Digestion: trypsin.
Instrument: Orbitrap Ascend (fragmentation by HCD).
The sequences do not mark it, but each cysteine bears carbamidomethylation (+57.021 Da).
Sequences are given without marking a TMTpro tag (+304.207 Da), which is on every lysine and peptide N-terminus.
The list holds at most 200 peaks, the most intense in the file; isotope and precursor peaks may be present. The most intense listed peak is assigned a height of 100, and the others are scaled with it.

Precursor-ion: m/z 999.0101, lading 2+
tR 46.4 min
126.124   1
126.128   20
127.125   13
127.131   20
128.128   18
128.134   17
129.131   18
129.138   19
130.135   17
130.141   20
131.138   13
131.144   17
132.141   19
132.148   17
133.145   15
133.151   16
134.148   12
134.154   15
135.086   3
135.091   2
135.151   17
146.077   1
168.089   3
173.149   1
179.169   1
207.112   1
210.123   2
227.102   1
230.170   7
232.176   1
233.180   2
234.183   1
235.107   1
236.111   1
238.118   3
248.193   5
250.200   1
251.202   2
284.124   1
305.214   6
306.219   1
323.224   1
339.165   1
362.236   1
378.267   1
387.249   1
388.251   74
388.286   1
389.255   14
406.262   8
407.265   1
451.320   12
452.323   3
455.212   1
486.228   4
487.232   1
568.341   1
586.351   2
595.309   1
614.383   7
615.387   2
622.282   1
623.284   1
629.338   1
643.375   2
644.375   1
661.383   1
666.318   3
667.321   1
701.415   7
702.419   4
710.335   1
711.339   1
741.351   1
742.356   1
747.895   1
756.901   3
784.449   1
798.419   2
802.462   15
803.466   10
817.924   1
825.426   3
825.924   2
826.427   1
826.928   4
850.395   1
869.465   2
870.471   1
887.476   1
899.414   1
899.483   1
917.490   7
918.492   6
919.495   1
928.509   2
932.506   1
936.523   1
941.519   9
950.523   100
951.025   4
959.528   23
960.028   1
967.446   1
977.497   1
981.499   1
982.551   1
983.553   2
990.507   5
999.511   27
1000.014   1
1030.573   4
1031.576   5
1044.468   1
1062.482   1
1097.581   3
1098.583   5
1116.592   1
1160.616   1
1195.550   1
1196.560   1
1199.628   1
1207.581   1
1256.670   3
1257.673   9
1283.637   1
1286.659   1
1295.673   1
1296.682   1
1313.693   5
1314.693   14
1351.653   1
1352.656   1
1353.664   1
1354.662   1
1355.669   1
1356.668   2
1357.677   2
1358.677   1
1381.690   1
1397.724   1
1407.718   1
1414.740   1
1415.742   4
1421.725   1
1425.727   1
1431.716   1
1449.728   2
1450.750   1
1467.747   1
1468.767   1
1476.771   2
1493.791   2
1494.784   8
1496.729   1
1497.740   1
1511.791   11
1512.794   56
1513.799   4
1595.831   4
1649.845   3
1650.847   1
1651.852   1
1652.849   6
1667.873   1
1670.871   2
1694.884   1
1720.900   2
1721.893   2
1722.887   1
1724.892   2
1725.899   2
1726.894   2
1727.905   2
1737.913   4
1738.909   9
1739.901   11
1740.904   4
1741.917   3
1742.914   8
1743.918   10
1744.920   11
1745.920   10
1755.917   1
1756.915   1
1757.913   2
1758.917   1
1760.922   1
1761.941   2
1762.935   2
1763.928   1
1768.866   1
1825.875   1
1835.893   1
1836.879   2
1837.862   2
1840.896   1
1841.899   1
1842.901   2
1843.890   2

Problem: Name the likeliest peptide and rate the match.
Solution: T(ph)PTGPELDTSYK
How sure: firm

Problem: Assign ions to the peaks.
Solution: 126.124 is reporter ion | 126.128 is reporter ion | 127.125 is reporter ion | 127.131 is reporter ion | 128.128 is reporter ion | 128.134 is reporter ion | 129.131 is reporter ion | 129.138 is reporter ion | 130.135 is reporter ion | 130.141 is reporter ion | 131.138 is reporter ion | 131.144 is reporter ion | 132.141 is reporter ion | 132.148 is reporter ion | 133.145 is reporter ion | 133.151 is reporter ion | 134.148 is reporter ion | 134.154 is reporter ion | 135.151 is reporter ion | 305.214 is cleaved tag | 306.219 is cleaved tag+i | 451.320 is y1 | 452.323 is y1+i | 486.228 is b1 | 487.232 is b1+i | 586.351 is b3-H3PO4 | 614.383 is y2 | 615.387 is y2+i | 643.375 is b4-H3PO4 | 644.375 is b4-H3PO4+i | 666.318 is b3-H2O | 667.321 is b3-H2O+i | 701.415 is y3 | 702.419 is y3+i | 741.351 is b4 | 742.356 is b4+i | 784.449 is y4-H2O | 802.462 is y4 | 803.466 is y4+i | 869.465 is b6-H3PO4 | 870.471 is b6-H3PO4+i | 899.483 is y5-H2O | 917.490 is y5 | 918.492 is y5+i | 919.495 is y5+2i | 967.446 is b6 | 982.551 is b7-H3PO4 | 983.553 is b7-H3PO4+i | 1030.573 is y6 | 1097.581 is b8-H3PO4 | 1195.550 is b8 | 1196.560 is b8+i | 1256.670 is y8 | 1295.673 is y9-H2O | 1313.693 is y9 | 1397.724 is y10-NH3 | 1414.740 is y10 | 1493.791 is y11-H2O | 1511.791 is y11

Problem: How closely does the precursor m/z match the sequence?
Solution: Calculated m/z: 999.0098; error: +0.3 ppm.

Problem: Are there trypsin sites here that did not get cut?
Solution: None were missed.

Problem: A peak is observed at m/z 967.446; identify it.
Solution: It is b6 at m/z 967.446: the first 6 residues (TPTGPE), charge 1+.